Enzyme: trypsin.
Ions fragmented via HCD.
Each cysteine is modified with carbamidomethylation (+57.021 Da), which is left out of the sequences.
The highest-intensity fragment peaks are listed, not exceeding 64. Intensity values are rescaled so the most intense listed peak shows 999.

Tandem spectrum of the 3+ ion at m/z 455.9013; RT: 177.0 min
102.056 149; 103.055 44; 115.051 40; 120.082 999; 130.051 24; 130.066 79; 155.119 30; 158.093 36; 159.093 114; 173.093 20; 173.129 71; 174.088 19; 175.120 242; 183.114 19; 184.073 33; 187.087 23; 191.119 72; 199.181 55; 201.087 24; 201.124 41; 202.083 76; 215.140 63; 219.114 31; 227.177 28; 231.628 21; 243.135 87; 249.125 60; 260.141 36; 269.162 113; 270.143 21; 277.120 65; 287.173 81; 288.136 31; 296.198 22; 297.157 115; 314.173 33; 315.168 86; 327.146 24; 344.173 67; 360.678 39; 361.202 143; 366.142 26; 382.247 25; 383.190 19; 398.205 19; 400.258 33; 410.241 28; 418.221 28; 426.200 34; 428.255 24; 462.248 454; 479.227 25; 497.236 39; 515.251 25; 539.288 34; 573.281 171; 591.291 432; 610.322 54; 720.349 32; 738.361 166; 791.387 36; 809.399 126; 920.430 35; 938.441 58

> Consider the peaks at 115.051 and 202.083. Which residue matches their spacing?
Delta = 87.032; match: serine (S) (residue mass 87.032).

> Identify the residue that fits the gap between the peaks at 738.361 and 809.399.
That is a gap of 71.038, so it matches alanine (A) (residue mass 71.037).

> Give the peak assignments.
y1 = 175.120, y2 = 361.202, y3 = 462.248, y3^2 = 231.628, y4 = 591.291, y5 = 738.361, y6 = 809.399, y7 = 938.441, b2 = 115.051, b3 = 202.083, b4 = 315.168, b5 = 428.255, y1-17 = 158.093, y2-17 = 344.173, y4-18 = 573.281, y5-18 = 720.349, y5-18^2 = 360.678, y6-18 = 791.387, y7-18 = 920.430, b3-18 = 184.073, b4-18 = 297.157, b5-18 = 410.241, b6-18 = 539.288, b7-18 = 610.322, a3 = 174.088, a4 = 287.173, a5 = 400.258, int(EA-28) = 173.093, int(SL-28) = 173.129, int(SL-18) = 183.114, int(AF-28) = 191.119, int(LI-28) = 199.181, int(EA) = 201.087, int(SL) = 201.124, int(IE-28) = 215.140, int(AF) = 219.114, int(LI) = 227.177, int(IE) = 243.135, int(FE-28) = 249.125, int(TW-28) = 260.141, int(FE) = 277.120, int(TW) = 288.136, int(IEA) = 314.173, immonium E = 102.056, immonium F = 120.082, immonium W = 159.093

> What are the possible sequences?
GGSLIEAFETWR [99%]